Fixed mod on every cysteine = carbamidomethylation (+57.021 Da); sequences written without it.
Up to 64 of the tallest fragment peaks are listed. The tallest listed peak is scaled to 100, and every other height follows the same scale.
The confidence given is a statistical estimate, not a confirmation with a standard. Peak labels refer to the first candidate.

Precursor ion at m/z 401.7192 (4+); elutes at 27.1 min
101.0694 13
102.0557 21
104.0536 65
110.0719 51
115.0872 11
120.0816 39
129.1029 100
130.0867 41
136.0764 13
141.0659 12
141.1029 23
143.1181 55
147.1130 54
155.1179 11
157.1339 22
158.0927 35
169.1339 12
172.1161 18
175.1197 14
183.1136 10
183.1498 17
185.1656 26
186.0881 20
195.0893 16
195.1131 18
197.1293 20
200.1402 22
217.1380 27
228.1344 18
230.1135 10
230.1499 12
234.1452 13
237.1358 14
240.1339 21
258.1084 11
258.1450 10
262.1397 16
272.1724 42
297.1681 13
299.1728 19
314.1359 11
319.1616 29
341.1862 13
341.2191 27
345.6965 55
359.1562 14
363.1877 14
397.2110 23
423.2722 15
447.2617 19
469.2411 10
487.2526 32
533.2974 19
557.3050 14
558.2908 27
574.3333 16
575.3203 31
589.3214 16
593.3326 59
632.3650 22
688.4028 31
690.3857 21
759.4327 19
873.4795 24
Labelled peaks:
y1 +K: 147.1130
y2 +D: 262.1397
y3 +G: 319.1616
y4 +K: 447.2617
y5 +Q: 575.3203
y6 +L: 688.4028
y7 +A: 759.4327
y8 +N: 873.4795
b2 +KT: 230.1499
b4 +QE: 487.2526
y1-H2O: 129.1029
y1-NH3: 130.0867
y5-H2O: 557.3050
y5-NH3: 558.2908
b3-NH3: 341.1862
b4-H2O: 469.2411
precursor-H2O++++: 397.2110
internal-INA: 299.1728
internal-TQE: 359.1562
Imm-E: 102.0557
Imm-M: 104.0536
Suggested sequence: KTQEMINALQKGDK - secure, 99%
Mods: none | Monoisotopic mass: 1602.8399 Da | Precursor error: +4.8 ppm | Intensity explained: 40% | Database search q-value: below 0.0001 | Observed mass: 1602.848 Da | Residues whose order the peaks leave open: K1-T2, Q3-E4, M5-I6
Likely co-fragmented peptide: GIVAVTDK (2+), giving b4 341.2191, y3 363.1877, y5 533.2974, y6 632.3650

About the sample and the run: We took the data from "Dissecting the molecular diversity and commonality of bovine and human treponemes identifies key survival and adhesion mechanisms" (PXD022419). Sample conditions: material: cell pellet. Enzyme used for proteolysis: trypsin. Acquisition instrument: Q Exactive.